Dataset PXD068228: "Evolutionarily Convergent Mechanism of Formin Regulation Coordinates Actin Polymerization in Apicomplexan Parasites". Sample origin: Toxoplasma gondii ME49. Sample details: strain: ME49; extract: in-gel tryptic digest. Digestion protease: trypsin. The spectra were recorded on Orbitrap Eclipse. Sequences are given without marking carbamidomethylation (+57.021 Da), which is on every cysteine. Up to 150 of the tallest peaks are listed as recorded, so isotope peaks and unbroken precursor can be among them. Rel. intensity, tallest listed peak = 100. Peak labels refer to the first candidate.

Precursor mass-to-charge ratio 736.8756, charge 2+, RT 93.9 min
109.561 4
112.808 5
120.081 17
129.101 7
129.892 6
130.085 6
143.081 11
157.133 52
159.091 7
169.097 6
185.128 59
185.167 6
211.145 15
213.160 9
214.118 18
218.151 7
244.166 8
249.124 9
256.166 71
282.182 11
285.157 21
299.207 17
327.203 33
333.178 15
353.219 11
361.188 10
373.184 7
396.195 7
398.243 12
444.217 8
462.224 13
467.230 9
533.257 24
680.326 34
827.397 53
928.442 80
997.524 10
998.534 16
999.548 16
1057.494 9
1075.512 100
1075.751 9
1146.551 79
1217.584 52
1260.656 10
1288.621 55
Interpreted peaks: 218.151: y2, 333.178: y3, 462.224: y4, 533.257: y5, 680.326: y6, 827.397: y7, 928.442: y8, 1075.512: y9, 1146.551: y10, 1217.584: y11, 1288.621: y12, 185.128: b2, 256.166: b3, 327.203: b4, 398.243: b5, 129.101: y1-H2O, 130.085: y1-NH3, 1057.494: y9-H2O, 157.133: a2, 299.207: a4, 143.081: int AA, 214.118: int AAA, 249.124: int FT, 361.188: int AAAF, 396.195: int FTF, 467.230: int AFTF, 120.081: imm F
Top candidate: ALAAAFTFFAEDAK
Estimated probability: 0.99
Mods: none; Calculated mass: 1471.7347 Da; Precursor mass error: +1.3 ppm; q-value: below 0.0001; Source protein: Ribosomal L1p/L10e family protein (TGME49_314750, A0A125YLK2); Protein's organism: Toxoplasma gondii; Observed mass: 1471.737 Da; Order not shown by the fragments: A1-L2, A13-K14